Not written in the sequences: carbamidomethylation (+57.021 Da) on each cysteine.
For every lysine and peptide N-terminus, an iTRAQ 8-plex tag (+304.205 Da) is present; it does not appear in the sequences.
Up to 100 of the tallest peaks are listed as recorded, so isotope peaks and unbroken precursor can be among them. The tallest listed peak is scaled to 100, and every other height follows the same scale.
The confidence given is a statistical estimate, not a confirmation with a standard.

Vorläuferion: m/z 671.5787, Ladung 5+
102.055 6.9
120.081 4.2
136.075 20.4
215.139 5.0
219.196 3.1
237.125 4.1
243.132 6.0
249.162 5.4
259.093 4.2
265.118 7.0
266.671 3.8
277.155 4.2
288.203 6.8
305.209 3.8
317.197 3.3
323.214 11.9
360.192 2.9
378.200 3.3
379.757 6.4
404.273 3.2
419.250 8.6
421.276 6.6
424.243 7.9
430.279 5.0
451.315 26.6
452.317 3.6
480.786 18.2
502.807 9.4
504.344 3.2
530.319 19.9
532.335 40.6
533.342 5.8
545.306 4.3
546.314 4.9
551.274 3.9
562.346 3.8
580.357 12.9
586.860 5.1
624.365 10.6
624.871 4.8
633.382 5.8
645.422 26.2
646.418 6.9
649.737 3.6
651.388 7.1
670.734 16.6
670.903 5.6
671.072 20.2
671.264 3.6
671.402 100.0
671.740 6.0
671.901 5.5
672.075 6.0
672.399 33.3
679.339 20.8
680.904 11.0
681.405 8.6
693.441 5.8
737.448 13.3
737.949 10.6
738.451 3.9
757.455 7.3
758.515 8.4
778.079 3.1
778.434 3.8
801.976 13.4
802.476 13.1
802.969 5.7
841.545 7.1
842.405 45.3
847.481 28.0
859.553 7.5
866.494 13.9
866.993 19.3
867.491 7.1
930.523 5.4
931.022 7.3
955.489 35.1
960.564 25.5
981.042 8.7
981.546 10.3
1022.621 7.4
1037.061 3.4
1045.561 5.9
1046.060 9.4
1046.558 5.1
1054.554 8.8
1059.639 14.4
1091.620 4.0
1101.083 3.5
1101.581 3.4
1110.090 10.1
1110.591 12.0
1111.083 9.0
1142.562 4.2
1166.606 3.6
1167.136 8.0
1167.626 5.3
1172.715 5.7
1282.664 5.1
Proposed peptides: {"NLILTYIEETQEEILRPLTQ(deam)AEK": "95%"}
Modifications: deamidation on Q20
Chemical formula: C136[13C]14H249N35[15N]2O48
Theoretical neutral mass: 3352.8591 Da
Error: -0.6 ppm
Matched intensity: 43%
Backbone bonds with an ion: 19 of 22
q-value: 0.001
Protein match: ATP-dependent clp protease ATP-binding subunit (clpC, A0A6B9XNB8)
Species: Phaeodactylum tricornutum
Measured neutral mass: 3352.857 Da
Identified fragments: 532.335 (b2); 451.315 (y1); 645.422 (b3); 136.075 (Y immonium); 866.993 (y12^2+ iso1); 866.494 (y12^2+); 801.976 (y11^2+); 737.448 (y10^2+); 802.476 (y11^2+ iso1); 580.357 (y2); 1110.591 (y16^2+ iso1); 680.904 (y9^2+); 737.949 (y10^2+ iso1); 624.365 (y8^2+); 981.546 (y14^2+ iso1); 1110.090 (y16^2+); 1046.060 (y15^2+ iso1); 1111.083 (y16^2+ iso2); 981.042 (y14^2+); 419.250 (b1); 681.405 (y9^2+ iso1); 758.515 (b4); 859.553 (b5); 1022.621 (b6); 931.022 (y13^2+ iso1); 651.388 (y3); 841.545 (b5-H2O); 867.491 (y12^2+ iso2); 102.055 (E immonium); 1045.561 (y15^2+); 633.382 (y3-H2O); 533.342 (b2 iso1); 930.523 (y13^2+); 1046.558 (y15^2+ iso2); 546.314 (y7^2+); 624.871 (y8^2+ iso1); 1091.620 (y7); 738.451 (y10^2+ iso2); 305.209 (cleaved tag); 562.346 (y2-H2O); 452.317 (y1 iso1); 1166.606 (y17^2+); 1101.083 (y16-H2O^2+); 1101.581 (y16-H2O^2+ iso1); 378.200 (LTY internal); 317.197 (y3-H2O^2+); 504.344 (a2); 778.079 (y17^3+); 360.192 (LTY-H2O internal)

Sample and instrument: The sample under study is from Phaeodactylum tricornutum. Sample conditions: material: cells. Enzymatic digestion was performed using trypsin. For these measurements the instrument was LTQ Orbitrap Velos.